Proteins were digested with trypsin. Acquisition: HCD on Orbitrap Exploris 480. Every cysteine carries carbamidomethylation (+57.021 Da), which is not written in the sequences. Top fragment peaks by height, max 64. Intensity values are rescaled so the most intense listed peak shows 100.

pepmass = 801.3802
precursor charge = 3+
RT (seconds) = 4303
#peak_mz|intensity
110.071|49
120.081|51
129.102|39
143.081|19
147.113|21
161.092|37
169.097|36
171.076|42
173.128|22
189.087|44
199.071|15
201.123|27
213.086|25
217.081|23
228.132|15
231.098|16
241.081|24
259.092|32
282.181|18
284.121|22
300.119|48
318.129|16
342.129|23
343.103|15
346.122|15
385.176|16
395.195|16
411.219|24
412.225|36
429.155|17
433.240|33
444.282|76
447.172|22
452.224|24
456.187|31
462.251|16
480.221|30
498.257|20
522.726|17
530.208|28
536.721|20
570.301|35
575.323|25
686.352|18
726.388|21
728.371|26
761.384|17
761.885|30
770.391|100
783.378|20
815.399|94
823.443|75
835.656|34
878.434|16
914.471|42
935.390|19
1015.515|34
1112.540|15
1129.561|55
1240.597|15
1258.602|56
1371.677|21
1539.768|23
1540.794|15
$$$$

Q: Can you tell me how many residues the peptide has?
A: 23 residues.

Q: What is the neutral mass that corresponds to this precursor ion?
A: 2401.119 Da, i.e. (m/z − 1.00728) × 3.

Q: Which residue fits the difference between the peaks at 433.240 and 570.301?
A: The step is 137.061; histidine (H) has residue mass 137.059 and matches it.

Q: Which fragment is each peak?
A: 147.113 y1 +K | 433.240 y4 +SAQ | 570.301 y5 +H | 728.371 y7 +SA | 815.399 y8 +S | 914.471 y9 +V | 1015.515 y10 +T | 1129.561 y11 +N | 1258.602 y12 +E | 1371.677 y13 +L | 686.352 y13++ | 1539.768 y15 +PA | 770.391 y15++ | 878.434 y17++ +TD | 189.087 b2 +TS | 318.129 b3 +E | 447.172 b4 +E | 129.102 y1-H2O | 1112.540 y11-NH3 | 1240.597 y12-H2O | 761.384 y15-H2O++ | 761.885 y15-NH3++ | 171.076 b2-H2O | 300.119 b3-H2O | 530.208 b5-H2O | 161.092 a2 | 169.097 internal-PA | 173.128 internal-TV-CO | 199.071 internal-SE-H2O | 201.123 internal-TV | 213.086 internal-DP | 217.081 internal-SE | 231.098 internal-ET | 241.081 internal-EE-H2O | 259.092 internal-EE | 282.181 internal-PAL | 284.121 internal-DPA | 346.122 internal-SEE | 110.071 Imm-H

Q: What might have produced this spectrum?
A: TSEETVTDPALENTVSSAHSAQK
Probability: 99%

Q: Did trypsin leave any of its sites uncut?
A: No, none.